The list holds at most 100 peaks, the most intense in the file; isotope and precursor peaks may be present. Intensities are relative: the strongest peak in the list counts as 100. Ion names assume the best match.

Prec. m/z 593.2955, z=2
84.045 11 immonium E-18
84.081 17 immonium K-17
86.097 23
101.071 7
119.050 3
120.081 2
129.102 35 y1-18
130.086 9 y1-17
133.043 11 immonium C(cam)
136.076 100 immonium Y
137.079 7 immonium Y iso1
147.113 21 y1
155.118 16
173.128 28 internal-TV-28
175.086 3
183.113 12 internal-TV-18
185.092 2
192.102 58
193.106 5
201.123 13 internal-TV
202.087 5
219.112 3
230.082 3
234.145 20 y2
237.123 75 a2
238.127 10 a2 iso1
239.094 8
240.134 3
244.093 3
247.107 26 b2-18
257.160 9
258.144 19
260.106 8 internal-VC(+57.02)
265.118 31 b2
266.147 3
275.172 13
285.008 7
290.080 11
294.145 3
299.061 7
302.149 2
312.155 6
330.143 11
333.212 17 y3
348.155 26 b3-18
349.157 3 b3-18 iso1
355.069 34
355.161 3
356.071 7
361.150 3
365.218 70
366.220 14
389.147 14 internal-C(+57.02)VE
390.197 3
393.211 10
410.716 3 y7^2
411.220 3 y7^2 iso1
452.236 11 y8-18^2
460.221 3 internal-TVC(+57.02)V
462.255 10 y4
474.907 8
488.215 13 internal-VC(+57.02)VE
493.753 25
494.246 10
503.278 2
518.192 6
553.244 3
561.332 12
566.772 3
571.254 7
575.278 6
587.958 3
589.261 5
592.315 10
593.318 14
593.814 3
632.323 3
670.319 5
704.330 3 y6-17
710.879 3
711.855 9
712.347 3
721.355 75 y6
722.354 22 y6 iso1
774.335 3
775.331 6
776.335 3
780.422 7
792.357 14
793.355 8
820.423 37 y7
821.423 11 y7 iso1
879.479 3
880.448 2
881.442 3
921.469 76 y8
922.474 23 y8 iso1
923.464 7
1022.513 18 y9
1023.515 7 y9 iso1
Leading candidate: YTTVC(+57.02)VEVSK, probability 99%
Mods: carbamidomethylation on C5 | Elemental formula: C51H84N12O18S | Calculated monoisotopic mass: 1184.5747 Da | Mass error: +1.5 ppm | Cleavages seen: 8 of 9 | Species: Nezara viridula

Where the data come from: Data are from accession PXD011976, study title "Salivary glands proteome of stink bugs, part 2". The origin of the sample is Nezara viridula. Conditions of this sample: material: salivary glands; sex and stage: mature female; extract: soluble protein extract, trypsin digest. Proteolysis was carried out with trypsin. Spectra were acquired on Q Exactive Plus.